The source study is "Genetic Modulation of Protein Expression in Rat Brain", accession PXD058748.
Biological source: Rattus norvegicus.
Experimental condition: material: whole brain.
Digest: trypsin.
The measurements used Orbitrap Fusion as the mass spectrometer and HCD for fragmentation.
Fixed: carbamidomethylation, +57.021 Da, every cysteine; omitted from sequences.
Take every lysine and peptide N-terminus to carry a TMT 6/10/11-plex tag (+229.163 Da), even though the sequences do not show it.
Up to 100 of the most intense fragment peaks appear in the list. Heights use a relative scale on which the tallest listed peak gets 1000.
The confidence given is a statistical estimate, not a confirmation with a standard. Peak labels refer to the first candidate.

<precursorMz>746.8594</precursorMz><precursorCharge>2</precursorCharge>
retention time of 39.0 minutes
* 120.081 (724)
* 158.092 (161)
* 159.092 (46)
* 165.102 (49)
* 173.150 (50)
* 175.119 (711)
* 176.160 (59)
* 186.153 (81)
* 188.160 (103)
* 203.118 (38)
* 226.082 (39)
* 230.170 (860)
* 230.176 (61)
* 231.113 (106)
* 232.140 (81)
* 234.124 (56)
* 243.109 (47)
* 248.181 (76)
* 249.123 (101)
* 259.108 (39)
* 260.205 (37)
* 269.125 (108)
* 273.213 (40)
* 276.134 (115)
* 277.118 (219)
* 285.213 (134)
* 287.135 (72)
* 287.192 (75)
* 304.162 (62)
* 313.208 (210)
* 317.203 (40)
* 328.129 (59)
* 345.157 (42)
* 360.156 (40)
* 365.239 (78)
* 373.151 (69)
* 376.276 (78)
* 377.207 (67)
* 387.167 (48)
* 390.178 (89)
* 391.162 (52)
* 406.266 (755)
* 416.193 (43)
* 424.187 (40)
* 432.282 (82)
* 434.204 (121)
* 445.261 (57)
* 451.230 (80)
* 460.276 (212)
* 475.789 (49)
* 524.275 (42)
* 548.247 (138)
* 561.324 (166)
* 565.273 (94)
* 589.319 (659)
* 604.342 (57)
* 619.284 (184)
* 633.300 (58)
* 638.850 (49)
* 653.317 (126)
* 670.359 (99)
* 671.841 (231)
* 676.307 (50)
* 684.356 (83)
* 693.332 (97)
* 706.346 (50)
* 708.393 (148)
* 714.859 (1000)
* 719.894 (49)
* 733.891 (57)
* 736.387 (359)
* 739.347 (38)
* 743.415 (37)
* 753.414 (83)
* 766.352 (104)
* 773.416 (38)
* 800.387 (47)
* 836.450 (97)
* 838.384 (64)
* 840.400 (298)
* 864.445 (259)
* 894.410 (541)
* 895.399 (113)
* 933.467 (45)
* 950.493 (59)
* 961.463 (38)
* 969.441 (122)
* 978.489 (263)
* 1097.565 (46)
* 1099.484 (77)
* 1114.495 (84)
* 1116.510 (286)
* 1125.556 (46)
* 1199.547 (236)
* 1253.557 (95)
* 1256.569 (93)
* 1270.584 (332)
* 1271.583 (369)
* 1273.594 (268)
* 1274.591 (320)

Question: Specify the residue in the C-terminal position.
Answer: That is arginine (R).

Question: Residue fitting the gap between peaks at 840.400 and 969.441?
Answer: The peaks are 129.041 apart, matching glutamate (E) with residue mass 129.043.

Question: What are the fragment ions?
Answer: 175.119 (y1 +R), 304.162 (y2 +E), 451.230 (y3 +F), 565.273 (y4 +N), 693.332 (y5 +Q), 840.400 (y6 +F), 969.441 (y7 +E), 1116.510 (y8 +F), 377.207 (b1 +M(+15.99)), 524.275 (b2 +F), 653.317 (b3 +E), 800.387 (b4 +F), 158.092 (y1-NH3), 287.135 (y2-NH3), 434.204 (y3-NH3), 548.247 (y4-NH3), 676.307 (y5-NH3), 1099.484 (y8-NH3), 460.276 (b2-CH4SO), 589.319 (b3-CH4SO), 736.387 (b4-CH4SO), 864.445 (b5-CH4SO), 978.489 (b6-CH4SO), 1125.556 (b7-CH4SO), 714.859 (p-CH4SO++), 373.151 (int NFE-H2O), 390.178 (int FQN), 391.162 (int NFE), 424.187 (int FEF), 120.081 (imm. F), 230.170 (cleaved tag)

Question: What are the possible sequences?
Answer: M(+15.99)FEFQNFER
Chance of being right: 99%
Could also be: none close